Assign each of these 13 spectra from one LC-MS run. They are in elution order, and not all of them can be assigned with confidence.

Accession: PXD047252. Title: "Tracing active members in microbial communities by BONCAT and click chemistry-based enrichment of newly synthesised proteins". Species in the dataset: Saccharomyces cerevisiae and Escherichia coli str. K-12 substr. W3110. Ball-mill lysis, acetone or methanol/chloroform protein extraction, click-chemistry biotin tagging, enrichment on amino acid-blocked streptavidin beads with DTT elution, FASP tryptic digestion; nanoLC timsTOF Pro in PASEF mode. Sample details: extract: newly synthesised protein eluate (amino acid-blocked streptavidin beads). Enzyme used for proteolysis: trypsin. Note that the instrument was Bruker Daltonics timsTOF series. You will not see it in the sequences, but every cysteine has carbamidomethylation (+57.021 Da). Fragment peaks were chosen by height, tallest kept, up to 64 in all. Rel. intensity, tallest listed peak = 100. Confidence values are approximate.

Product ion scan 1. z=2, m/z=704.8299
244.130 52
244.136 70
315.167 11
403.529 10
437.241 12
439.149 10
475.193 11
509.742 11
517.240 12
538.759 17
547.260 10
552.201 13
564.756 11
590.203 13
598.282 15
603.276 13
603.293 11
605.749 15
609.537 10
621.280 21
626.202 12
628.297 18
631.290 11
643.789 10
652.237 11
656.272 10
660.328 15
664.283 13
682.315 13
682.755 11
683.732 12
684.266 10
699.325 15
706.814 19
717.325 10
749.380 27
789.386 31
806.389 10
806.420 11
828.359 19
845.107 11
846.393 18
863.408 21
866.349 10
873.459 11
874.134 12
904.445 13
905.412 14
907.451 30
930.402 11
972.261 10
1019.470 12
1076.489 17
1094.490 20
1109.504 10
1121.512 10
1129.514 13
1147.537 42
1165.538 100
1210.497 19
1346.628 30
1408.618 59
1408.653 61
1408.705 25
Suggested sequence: EETGKTAFETAPQ (tentative)
Assigned peaks: y(2) 244.130, y(3) 315.167, b(10) 1094.490, b(11) 1165.538, b(6)-H2O 628.297, b(7)-H2O 699.325, b(8)-H2O 846.393, b(10)-H2O 1076.489, b(10)-H2O^2 538.759, b(11)-H2O 1147.537, p 1408.653

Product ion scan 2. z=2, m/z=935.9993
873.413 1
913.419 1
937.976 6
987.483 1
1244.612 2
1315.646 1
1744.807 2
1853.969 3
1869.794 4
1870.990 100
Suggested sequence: VKSGALAGTVLNDANNQAK (tentative)
Assigned peaks: y(9) 987.483, y(12) 1244.612, y(13) 1315.646, p 1870.990

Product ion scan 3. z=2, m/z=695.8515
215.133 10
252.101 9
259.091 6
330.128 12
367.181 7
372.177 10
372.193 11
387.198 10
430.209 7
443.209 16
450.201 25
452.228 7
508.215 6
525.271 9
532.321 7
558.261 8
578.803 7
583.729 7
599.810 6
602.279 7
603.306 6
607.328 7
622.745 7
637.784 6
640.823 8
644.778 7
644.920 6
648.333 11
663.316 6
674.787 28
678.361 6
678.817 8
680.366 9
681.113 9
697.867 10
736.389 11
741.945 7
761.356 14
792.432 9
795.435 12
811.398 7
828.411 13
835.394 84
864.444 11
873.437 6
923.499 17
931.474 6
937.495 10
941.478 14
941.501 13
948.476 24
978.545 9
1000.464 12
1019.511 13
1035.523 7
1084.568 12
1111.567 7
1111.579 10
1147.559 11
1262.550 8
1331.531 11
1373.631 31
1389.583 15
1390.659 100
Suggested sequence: IEEALGEKAPYNG (tentative)
Assigned peaks: y(4) 450.201, y(8) 835.394, y(9) 948.476, y(10) 1019.511, b(3) 372.177, b(4) 443.209, b(9) 941.501, y(7)-NH3 761.356, b(9)-H2O 923.499, EEA internal 330.128

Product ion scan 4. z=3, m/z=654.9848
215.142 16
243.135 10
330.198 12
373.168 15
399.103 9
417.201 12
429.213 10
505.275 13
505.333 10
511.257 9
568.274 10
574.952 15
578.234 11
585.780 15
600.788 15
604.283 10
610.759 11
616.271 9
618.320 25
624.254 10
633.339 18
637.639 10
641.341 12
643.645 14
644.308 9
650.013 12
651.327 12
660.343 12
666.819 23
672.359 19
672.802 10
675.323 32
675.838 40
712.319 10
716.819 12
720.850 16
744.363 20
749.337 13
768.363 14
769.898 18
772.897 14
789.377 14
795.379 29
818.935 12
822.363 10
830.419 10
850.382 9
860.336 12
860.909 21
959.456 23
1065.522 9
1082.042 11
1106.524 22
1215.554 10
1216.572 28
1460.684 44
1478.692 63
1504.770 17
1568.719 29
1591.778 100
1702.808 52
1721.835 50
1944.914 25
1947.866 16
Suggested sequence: EIELEDKVENMGAQMVK (tentative)
Assigned peaks: y(4) 505.275, y(6) 633.339, y(10) 1106.524, y(12)^2 675.323, y(13) 1478.692, y(14) 1591.778, y(15)^2 860.909, b(2) 243.135, b(7)^2 429.213, y(12)-NH3^2 666.819, y(13)-H2O 1460.684, y(15)-H2O 1702.808, b(13)-H2O^2 720.850, b(14)-H2O 1568.719, b(15)-H2O^2 850.382, a(2) 215.142, EDK internal 373.168

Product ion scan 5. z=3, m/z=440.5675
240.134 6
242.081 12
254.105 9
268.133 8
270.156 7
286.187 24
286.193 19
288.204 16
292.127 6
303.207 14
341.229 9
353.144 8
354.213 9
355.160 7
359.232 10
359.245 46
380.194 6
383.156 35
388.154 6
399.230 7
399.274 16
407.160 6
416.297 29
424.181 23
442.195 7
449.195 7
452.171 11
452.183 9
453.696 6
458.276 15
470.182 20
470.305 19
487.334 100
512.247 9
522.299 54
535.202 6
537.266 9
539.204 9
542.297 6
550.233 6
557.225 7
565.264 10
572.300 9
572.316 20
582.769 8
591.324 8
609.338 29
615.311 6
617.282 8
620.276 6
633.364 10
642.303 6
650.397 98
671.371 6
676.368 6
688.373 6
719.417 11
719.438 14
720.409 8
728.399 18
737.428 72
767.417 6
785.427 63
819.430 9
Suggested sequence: DS[Dehydrated]GLDISYALRK (tentative) or DSGLD[Dehydrated]ISYALRK (speculative) or D[Dehydrated]SGLDISYALRK (speculative)
Localization is not certain.
Species: Escherichia coli
Assigned peaks (top candidate): y(3) 416.297, y(4) 487.334, y(5) 650.397, y(6) 737.428, b(4) 355.160, b(5) 470.182, y(2)-NH3 286.187, y(3)-NH3 399.274, y(4)-NH3 470.305, y(5)-NH3 633.364, y(6)-H2O 719.417, y(6)-NH3 720.409, b(6)-H2O 565.264, a(5) 442.195, S[Dehydrated]GL internal 240.134, ALR internal 341.229

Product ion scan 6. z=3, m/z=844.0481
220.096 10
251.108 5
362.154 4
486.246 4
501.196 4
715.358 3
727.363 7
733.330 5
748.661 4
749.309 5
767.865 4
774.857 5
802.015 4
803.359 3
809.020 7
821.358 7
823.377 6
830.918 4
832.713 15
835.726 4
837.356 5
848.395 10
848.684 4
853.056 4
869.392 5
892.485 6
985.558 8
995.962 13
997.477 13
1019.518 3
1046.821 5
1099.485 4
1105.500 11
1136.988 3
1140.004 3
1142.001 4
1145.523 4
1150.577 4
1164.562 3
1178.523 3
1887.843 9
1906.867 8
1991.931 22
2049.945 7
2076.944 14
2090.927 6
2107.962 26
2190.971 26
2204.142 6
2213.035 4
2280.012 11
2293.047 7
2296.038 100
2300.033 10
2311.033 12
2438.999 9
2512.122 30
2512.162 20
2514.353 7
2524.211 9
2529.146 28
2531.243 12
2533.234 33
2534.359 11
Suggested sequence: no peptide assigned

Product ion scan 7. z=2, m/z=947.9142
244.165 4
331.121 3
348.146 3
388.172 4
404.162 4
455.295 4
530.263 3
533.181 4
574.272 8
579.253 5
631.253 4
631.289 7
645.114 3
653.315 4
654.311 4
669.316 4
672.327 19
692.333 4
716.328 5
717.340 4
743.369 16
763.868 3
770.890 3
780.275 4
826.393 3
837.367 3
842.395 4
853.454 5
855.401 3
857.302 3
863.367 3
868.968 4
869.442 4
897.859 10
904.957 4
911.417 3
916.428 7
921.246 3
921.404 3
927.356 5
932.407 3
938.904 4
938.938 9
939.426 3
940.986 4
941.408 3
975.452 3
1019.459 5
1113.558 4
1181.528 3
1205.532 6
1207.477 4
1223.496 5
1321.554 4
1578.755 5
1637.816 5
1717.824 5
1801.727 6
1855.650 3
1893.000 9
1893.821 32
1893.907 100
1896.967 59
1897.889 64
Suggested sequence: GMNTAVGDEGGYAPNLGSNA (fair)
Assigned peaks: y(4) 348.146, y(7) 672.327, y(8) 743.369, y(14) 1321.554, b(4) 404.162, b(6) 574.272, b(7) 631.289, b(13) 1223.496, y(4)-NH3 331.121, y(7)-H2O 654.311, p-H2O^2 938.904

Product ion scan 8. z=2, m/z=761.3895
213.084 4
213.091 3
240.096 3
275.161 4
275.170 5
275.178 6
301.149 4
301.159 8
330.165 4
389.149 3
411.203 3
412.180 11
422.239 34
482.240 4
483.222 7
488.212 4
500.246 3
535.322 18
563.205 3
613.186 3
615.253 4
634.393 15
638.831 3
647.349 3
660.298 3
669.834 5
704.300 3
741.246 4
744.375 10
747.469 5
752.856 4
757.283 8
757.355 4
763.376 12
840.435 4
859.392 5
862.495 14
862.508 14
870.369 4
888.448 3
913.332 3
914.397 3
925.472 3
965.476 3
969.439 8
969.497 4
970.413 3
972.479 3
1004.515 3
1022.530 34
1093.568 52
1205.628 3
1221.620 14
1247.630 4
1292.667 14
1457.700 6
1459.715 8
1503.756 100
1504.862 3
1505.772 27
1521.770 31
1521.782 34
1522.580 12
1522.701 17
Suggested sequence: QTAQACDLVIFGAK (firm)
PTMs: only the fixed ones
Calculated mass: 1520.7657 Da
Precursor mass error: -0.8 ppm
Species: Escherichia coli
Peptide ends: one end was not made by the enzyme
Order taken from the database: Q1-T2, G12-K14
Assigned peaks: y(3) 275.170, y(4) 422.239, y(5) 535.322, y(6) 634.393, y(7) 747.469, y(8) 862.508, y(9) 1022.530, y(10) 1093.568, y(11) 1221.620, y(12) 1292.667, b(3) 301.149, b(5) 500.246, y(9)-H2O 1004.515, b(2)-NH3 213.084, b(4)-H2O 411.203, b(4)-NH3 412.180, b(5)-H2O 482.240, b(5)-NH3 483.222, b(7)-H2O 757.283, b(8)-H2O 870.369, b(9)-H2O 969.439, b(9)-NH3 970.413, p 1521.770, CDL internal 389.149, CDLV internal 488.212

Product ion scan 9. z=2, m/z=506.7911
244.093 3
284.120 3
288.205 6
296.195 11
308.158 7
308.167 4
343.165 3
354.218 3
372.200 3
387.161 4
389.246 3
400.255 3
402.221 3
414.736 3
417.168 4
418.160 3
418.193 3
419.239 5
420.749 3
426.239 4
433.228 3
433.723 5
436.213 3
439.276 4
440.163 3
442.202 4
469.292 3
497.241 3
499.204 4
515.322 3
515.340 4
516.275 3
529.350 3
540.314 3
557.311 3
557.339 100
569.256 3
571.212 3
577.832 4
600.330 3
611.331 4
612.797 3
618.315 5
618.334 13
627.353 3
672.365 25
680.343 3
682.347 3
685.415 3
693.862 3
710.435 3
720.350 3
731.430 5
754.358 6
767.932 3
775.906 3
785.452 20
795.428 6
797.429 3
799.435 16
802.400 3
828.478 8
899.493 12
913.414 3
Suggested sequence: LNIDPATLR (firm)
PTMs: none
Calculated mass: 1011.5713 Da
Precursor mass error: -3.6 ppm
Species: Escherichia coli
Peptide ends: one end was not made by the enzyme
Order taken from the database: P5-A6, L8-R9
Assigned peaks: y(2) 288.205, y(3) 389.246, y(5) 557.339, y(6) 672.365, y(7) 785.452, y(8) 899.493, y(5)-NH3 540.314

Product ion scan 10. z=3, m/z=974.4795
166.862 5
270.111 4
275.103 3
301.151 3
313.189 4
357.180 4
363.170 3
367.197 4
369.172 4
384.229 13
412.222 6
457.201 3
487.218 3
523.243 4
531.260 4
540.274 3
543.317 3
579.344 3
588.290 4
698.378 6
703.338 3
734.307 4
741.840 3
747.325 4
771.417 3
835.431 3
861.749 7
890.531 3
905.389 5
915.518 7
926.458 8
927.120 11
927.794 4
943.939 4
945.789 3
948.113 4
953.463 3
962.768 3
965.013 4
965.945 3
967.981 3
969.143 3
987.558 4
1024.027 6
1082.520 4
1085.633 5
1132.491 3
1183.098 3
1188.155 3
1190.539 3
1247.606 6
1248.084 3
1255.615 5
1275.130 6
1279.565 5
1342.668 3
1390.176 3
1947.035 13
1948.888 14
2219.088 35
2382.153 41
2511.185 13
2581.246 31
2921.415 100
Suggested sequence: SGPVAQYGDQEFTGAEQAVADINAKGGIK (good)
PTMs: none
Calculated mass: 2920.4203 Da
Precursor mass error: -1.2 ppm
Peptide ends: one end was not made by the enzyme
Order taken from the database: S1-G2, P3-V4, G8-D9, Q10-E11, G14-A18, V19-A20, D21-K29
Assigned peaks: y(9) 915.518, y(11) 1085.633, y(11)^2 543.317, y(16)^2 771.417, y(20)^2 1024.027, y(22) 2219.088, y(23) 2382.153, y(24)^2 1255.615, y(25) 2581.246, y(27)^3 926.458, b(5) 412.222, b(6) 540.274, b(7) 703.338, b(11) 1132.491, b(12) 1279.565, y(14)-H2O^2 698.378, b(6)-NH3 523.243, p 2921.415

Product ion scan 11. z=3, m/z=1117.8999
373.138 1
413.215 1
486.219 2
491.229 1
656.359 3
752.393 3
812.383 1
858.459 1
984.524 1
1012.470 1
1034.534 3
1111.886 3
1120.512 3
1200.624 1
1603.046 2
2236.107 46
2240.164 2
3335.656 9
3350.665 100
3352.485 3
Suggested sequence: [Carbamyl]-AEEIVASNPEKYLLLQQFSNPANPEIHEK (speculative)
Assigned peaks: y(3) 413.215, y(6) 752.393, y(9) 1034.534, b(3) 373.138, b(4) 486.219, p-H2O^3 1111.886

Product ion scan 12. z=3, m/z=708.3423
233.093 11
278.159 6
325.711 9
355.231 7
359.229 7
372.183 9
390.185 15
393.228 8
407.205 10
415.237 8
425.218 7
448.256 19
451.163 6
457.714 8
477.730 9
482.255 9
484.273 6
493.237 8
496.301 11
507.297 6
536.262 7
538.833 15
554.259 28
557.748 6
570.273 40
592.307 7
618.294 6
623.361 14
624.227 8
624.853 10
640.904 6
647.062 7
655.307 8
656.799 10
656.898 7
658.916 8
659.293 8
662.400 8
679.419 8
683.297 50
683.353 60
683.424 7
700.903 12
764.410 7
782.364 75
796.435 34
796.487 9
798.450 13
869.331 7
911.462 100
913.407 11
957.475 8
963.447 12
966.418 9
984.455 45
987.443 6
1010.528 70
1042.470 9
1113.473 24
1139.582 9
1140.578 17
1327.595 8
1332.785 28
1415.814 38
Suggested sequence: HSSIEEVMAEVDILYMTR (firm)
PTMs: none
Calculated mass: 2122.0075 Da
Precursor mass error: -1.1 ppm
Species: Escherichia coli
Peptide ends: one end was not made by the enzyme
Order taken from the database: H1-I4, M16-R18
Assigned peaks: y(3) 407.205, y(4) 570.273, y(5) 683.353, y(6) 796.435, y(7) 911.462, y(8) 1010.528, y(9) 1139.582, b(4) 425.218, b(5) 554.259, b(6) 683.297, b(7) 782.364, b(8) 913.407, b(9) 984.455, b(10) 1113.473, b(12) 1327.595, y(3)-NH3 390.185, b(9)-H2O 966.418, a(6) 655.307, MT internal 233.093

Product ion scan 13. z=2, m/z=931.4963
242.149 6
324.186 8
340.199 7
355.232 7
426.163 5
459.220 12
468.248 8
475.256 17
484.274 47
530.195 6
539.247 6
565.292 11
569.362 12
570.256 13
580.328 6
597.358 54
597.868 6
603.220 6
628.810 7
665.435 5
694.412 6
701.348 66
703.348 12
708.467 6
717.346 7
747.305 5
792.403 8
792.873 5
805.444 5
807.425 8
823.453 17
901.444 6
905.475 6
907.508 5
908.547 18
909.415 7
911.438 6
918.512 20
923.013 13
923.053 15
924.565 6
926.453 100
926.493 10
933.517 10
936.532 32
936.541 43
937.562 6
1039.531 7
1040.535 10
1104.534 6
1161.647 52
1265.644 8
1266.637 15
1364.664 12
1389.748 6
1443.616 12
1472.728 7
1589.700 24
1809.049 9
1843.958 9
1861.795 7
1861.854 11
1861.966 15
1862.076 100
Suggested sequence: QLIELPELPQPESAGQL (firm)
PTMs: none
Calculated mass: 1860.9833 Da
Precursor mass error: -2.8 ppm
Species: Escherichia coli
Peptide ends: one end was not made by the enzyme
Order taken from the database: Q1-L2, P9-Q10, P11-E12, S13-L17
Assigned peaks: y(5) 475.256, y(7) 701.348, y(9) 926.453, y(10) 1039.531, y(12) 1265.644, b(2) 242.149, b(3) 355.232, b(4) 484.274, b(5) 597.358, b(6) 694.412, b(7) 823.453, b(8) 936.541, b(10) 1161.647, b(5)-NH3 580.328, b(7)-H2O 805.444, a(5) 569.362, a(8) 908.547, PQPES internal 539.247